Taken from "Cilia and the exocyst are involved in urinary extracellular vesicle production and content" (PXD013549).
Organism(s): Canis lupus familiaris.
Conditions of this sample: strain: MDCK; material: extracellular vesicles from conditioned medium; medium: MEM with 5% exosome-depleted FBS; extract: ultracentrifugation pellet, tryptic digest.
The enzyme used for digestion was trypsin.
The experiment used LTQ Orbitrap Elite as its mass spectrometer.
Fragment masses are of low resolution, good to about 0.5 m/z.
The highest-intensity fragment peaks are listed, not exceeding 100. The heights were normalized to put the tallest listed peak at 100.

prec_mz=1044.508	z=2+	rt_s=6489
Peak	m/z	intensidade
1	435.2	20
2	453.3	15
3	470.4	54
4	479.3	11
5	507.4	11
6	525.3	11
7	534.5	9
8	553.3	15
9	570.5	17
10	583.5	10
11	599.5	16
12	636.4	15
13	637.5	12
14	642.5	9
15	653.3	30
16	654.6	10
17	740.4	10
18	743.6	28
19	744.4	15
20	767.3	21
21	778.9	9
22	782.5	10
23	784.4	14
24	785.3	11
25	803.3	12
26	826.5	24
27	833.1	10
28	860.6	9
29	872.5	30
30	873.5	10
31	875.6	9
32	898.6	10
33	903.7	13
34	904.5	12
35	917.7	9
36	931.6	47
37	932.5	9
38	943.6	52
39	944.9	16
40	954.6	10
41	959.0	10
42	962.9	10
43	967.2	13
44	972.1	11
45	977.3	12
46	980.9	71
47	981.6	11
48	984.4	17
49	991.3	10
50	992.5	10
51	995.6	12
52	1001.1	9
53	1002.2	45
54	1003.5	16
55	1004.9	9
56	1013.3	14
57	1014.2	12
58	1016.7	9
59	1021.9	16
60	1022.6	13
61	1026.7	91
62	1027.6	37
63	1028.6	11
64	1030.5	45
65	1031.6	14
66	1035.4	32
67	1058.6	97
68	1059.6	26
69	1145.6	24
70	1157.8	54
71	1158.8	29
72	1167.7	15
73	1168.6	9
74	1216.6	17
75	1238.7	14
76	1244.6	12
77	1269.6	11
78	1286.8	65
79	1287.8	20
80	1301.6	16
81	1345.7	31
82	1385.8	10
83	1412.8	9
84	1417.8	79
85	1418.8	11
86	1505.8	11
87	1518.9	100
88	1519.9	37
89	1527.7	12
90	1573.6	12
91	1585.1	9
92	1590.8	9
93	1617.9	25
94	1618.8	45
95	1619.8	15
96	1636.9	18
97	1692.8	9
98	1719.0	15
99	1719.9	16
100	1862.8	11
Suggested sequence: [+57.0215]-APGSTVTMEVDAEC[+57.0215]LPVVR (moderate)
Precursor neutral mass: 2087.001 Da
Fragment ions: b5-H2O at 453.3, y4 at 470.4, b6 at 570.5, y5 at 583.5, b7-H2O at 653.3, y6 at 743.6, y6 isotope at 744.4, b8-H2O at 784.4, y7 at 872.5, y7 isotope at 873.5, y16++ at 903.7, b9 at 931.6, b9 isotope at 932.5, y8 at 943.6, y18++ at 980.9, b10 at 1030.5, b10 isotope at 1031.6, precursor-H2O++ at 1035.4, y9 at 1058.6, y9 isotope at 1059.6, b11 at 1145.6, y10 at 1157.8, y10 isotope at 1158.8, b12 at 1216.6, y11 at 1286.8, y11 isotope at 1287.8, b13 at 1345.7, y12 at 1417.8, y12 isotope at 1418.8, b14 at 1505.8, y13 at 1518.9, y13 isotope at 1519.9, y14 at 1617.9, b15 at 1618.8, b15 isotope at 1619.8, y15 at 1719.0, y15 isotope at 1719.9